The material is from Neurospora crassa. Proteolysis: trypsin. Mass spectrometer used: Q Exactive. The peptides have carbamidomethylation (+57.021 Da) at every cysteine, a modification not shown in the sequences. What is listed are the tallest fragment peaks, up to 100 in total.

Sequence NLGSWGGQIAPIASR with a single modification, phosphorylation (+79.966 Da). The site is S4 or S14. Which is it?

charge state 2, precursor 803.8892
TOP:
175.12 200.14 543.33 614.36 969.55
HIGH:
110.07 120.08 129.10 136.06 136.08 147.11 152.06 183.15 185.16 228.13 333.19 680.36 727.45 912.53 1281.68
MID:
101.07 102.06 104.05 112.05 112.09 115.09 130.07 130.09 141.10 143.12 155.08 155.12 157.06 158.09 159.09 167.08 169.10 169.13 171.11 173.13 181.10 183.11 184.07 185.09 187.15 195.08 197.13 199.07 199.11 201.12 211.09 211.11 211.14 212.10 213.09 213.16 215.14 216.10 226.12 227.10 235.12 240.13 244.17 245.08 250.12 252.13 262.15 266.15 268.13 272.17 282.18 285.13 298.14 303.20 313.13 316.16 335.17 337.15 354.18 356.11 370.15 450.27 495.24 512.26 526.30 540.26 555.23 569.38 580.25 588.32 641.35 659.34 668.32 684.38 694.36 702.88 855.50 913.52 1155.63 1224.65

S4 carries the modification: NLGS[Phospho]WGGQIAPIASR. y5 at 543.33, y6 at 614.36 and y10 at 969.55 can be explained by S4 but not by S14.

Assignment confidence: 0.99
Identified fragments:
175.12  y1
262.15  y2
333.19  y3
543.33  y5
614.36  y6
727.45  y7
855.50  y8
912.53  y9
969.55  y10
1155.63  y11
228.13  b2
158.09  y1-NH3
316.16  y3-NH3
526.30  y5-NH3
1224.65  y12-H3PO4
1281.68  y13-H3PO4
211.11  b2-NH3
268.13  b3-NH3
354.18  b4-H3PO4
540.26  b5-H3PO4
200.14  a2
141.10  int. AP-CO
143.12  int. LG-CO
169.10  int. AP
171.11  int. LG
183.15  int. PI-CO
211.14  int. PI
282.18  int. IAP
101.07  immonium Q
112.09  immonium R-NH3
159.09  immonium W